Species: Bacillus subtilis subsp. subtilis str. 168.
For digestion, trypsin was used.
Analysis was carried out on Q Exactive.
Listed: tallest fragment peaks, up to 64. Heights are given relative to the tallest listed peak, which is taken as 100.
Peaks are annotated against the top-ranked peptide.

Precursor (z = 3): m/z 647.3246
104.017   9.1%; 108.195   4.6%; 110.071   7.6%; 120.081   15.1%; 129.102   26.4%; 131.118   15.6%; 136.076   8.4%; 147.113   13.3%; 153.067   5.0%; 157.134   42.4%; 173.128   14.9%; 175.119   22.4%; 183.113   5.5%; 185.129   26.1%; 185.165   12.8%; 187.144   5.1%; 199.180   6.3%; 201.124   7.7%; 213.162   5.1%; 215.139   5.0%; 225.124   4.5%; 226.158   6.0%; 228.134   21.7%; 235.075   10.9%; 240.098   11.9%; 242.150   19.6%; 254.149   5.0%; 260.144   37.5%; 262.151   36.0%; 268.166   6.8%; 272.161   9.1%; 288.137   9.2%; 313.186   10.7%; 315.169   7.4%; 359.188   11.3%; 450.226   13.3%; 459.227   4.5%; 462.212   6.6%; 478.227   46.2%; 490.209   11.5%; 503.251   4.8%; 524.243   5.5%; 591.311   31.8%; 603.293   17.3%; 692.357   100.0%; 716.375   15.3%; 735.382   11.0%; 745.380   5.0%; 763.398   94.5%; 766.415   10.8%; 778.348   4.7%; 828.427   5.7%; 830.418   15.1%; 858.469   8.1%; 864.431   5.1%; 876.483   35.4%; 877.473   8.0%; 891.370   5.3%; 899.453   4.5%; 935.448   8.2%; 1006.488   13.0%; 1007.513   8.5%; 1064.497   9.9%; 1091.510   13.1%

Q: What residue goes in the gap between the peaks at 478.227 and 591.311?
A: A difference of 113.084 is observed; it matches leucine or isoleucine (L/I), residue mass 113.084.

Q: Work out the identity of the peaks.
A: y1 +R 175.119 | y2 +S 262.151 | y4 +SE 478.227 | y5 +L 591.311 | y6 +T 692.357 | y7 +A 763.398 | y8 +L 876.483 | b4 490.209 | b5 +I 603.293 | b6 +L 716.375 | b7 +N 830.418 | b8++ +S 459.227 | b9 +M[Oxidation] 1064.497 | y7-H2O 745.380 | y8-H2O 858.469 | y9-NH3 1006.488 | y9-H2O++ 503.251 | b8-H2O 899.453 | b8-H2O++ 450.226 | b9-NH3++ 524.243 | a4 462.212 | internal LA-CO 157.134 | internal LS-CO 173.128 | internal LS-H2O 183.113 | internal LA 185.129 | internal TL-CO 187.144 | internal LS 201.124 | internal TL 215.139 | internal LN 228.134 | internal SM[Oxidation] 235.075 | internal LNS 315.169

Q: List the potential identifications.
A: GRM[Oxidation]EILNSM[Oxidation]LATLSESR (firm)

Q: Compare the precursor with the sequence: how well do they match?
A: Error in ppm: +0.9 (calculated m/z 647.3240).

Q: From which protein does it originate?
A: Polyribonucleotide nucleotidyltransferase (pnp, P50849), residues 530 to 546.